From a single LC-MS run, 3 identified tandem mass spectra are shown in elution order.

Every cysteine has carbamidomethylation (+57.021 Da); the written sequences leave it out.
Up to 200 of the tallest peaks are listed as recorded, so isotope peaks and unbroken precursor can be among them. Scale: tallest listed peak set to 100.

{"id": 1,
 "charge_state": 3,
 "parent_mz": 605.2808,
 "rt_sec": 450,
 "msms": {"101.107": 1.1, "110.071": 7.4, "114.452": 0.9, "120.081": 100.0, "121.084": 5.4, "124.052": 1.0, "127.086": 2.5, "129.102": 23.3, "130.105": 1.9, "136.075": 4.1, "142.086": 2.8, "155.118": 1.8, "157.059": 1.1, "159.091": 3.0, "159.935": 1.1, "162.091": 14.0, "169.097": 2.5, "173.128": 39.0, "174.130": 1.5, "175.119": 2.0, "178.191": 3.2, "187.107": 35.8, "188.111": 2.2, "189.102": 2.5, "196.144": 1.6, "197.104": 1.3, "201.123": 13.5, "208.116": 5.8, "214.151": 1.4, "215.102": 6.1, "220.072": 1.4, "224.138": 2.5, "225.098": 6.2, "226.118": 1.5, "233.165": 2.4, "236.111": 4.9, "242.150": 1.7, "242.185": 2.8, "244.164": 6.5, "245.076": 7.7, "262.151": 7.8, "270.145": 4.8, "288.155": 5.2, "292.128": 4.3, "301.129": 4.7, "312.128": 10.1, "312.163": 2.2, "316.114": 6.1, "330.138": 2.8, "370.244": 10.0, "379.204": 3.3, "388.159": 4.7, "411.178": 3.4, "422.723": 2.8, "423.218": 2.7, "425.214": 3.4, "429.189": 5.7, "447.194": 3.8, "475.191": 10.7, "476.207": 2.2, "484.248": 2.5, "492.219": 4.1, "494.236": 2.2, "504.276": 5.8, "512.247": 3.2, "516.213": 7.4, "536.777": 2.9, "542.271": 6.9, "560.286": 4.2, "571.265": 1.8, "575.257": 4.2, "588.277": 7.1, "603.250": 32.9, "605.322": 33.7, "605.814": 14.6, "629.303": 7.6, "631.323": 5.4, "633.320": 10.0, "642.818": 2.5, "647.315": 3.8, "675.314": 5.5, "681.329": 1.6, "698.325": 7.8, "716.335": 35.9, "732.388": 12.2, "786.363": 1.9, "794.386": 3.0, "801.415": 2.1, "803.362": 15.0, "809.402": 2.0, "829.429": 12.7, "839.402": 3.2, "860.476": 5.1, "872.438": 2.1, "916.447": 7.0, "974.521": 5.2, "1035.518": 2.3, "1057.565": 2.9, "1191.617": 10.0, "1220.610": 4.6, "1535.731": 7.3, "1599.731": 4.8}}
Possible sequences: {"DVDEAYM(ox)NKVELESR": "90%"}
PTMs: oxidation on M7; Elemental formula: C75H120N20O30S
Ion assignments:
immonium K 101.107
immonium Y 136.075
y1 175.119
a2 187.107
a2 M+1 188.111
b2 215.102
y2 262.151
y4 504.276
y5 633.320
y10^2+ 642.818
y6 732.388
y7 860.476
y8 974.521
y9-CH4SO 1057.565
y13-CH4SO 1535.731
y13 1599.731

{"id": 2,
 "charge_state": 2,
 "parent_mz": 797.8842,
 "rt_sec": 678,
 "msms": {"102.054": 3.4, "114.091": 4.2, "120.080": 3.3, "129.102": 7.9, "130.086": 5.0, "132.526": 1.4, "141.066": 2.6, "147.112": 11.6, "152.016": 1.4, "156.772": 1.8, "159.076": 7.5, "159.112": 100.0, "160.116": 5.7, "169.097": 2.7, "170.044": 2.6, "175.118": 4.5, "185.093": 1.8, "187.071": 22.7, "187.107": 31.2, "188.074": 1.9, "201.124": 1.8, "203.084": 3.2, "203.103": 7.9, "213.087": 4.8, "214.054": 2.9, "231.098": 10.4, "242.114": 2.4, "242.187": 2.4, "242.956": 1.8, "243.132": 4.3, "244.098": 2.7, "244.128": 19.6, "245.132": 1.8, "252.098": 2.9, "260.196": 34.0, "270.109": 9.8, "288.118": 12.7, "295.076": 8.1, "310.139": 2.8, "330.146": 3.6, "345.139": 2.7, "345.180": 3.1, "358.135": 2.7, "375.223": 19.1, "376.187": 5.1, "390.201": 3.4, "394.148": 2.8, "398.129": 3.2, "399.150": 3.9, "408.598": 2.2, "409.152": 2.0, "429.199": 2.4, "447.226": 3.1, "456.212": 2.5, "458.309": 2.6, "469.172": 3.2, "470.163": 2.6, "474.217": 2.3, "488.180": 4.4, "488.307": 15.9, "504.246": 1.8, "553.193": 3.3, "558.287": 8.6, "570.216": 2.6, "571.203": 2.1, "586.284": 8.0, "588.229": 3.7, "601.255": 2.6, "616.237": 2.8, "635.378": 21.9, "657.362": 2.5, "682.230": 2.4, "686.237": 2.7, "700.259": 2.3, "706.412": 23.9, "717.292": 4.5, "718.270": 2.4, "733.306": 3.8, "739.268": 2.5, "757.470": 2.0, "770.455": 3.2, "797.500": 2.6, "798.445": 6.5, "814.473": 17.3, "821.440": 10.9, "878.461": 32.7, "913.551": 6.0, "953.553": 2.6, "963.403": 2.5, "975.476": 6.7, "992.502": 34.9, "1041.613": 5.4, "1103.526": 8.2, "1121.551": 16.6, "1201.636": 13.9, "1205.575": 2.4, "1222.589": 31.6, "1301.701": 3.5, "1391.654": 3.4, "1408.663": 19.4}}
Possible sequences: {"SVGETENGDAFLDLK": "99%"}
PTMs: none; Elemental formula: C68H107N17O27
Ion assignments:
immonium E 102.054
immonium F 120.080
y1-H2O 129.102
y1-NH3 130.086
y1 147.112
internal GE-CO 159.076
a2 159.112
a2 M+1 160.116
b2-H2O 169.097
internal GE 187.071
b2 187.107
internal GE M+1 188.074
internal ET-CO 203.103
internal ET-H2O 213.087
internal ET 231.098
y2-H2O 242.187
b3 244.128
b3 M+1 245.132
y2 260.196
internal GET-H2O 270.109
internal GET 288.118
internal TEN 345.139
internal NGDA 358.135
y3 375.223
internal FLD 376.187
internal DAFL 447.226
b5-H2O 456.212
b5 474.217
y4 488.307
y5 635.378
y6 706.412
y7 821.440
y8 878.461
y9-NH3 975.476
y9 992.502
y10-H2O 1103.526
y10 1121.551
y11-NH3 1205.575
y11 1222.589
y13 1408.663

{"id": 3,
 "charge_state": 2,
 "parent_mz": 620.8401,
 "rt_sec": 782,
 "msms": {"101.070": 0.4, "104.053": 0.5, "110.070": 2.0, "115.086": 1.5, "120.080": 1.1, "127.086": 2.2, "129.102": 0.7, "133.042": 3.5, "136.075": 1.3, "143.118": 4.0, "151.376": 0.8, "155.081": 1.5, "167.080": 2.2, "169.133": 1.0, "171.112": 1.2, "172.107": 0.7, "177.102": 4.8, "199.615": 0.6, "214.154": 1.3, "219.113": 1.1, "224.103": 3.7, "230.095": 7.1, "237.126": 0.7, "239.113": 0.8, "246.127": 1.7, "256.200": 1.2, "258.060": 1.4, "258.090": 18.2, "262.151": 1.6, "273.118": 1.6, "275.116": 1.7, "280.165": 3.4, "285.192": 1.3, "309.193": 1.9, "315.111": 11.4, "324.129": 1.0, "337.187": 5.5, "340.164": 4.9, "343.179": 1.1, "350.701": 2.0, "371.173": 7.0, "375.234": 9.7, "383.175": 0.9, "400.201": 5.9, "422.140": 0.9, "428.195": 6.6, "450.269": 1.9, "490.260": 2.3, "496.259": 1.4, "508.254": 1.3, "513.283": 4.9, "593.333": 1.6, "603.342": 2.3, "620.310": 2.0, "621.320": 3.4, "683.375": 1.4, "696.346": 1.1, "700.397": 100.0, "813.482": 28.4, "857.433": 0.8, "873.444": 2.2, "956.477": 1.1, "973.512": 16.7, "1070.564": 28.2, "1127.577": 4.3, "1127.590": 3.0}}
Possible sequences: {"LGPCLPLDLSR": "99%"}
PTMs: only the fixed ones; Elemental formula: C54H93N15O16S
Ion assignments:
internal GP-CO 127.086
immonium C(cam) 133.042
a2 143.118
internal GP 155.081
b2 171.112
internal PC-CO 230.095
internal PC 258.090
y2 262.151
internal GPC 315.111
y6^2+ 350.701
internal PCL 371.173
y3 375.234
a4 400.201
b4 428.195
y4 490.260
y5 603.342
y6-NH3 683.375
y6 700.397
y7 813.482
y8-NH3 956.477
y8 973.512
y9 1070.564
y10 1127.590

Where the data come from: Digestion was done with trypsin. MS used: Orbitrap Fusion Lumos.